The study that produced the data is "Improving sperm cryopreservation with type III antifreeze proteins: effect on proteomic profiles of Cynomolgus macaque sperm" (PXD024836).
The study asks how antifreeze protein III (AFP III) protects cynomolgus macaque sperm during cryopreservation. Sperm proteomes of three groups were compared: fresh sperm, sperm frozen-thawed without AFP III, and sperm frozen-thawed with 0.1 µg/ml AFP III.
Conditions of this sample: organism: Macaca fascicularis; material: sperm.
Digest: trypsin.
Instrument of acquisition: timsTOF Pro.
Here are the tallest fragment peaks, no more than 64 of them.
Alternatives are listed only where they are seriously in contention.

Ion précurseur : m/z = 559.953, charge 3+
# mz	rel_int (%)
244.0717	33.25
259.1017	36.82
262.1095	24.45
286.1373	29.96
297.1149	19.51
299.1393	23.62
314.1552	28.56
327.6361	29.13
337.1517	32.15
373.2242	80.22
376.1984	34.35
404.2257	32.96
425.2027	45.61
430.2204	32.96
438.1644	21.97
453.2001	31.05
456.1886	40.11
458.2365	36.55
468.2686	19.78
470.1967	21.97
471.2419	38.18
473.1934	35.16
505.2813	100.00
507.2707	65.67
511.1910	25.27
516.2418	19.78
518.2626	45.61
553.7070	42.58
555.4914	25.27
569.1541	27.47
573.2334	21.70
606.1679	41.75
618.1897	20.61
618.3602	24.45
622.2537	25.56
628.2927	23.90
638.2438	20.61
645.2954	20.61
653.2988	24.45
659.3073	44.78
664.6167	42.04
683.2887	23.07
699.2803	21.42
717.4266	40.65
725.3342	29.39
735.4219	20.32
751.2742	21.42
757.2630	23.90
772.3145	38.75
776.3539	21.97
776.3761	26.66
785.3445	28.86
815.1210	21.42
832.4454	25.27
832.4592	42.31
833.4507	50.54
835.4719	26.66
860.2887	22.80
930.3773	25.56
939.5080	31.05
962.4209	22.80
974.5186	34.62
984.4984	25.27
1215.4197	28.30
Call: NFINTNAADVIMGVAK [high, 90%]
Molecular formula: C73H120N20O23S | Theoretical neutral mass: 1676.8556 Da | Explained intensity: 14% | Cleavages seen: 5 of 15 | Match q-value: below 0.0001 | Residues the ladder does not order: N1-N6, M12-K16
Assignments:
- b4-H2O, 471.2419
- y5, 505.2813
- y6, 618.3602
- y7, 717.4266
- y8, 832.4592
- y10, 974.5186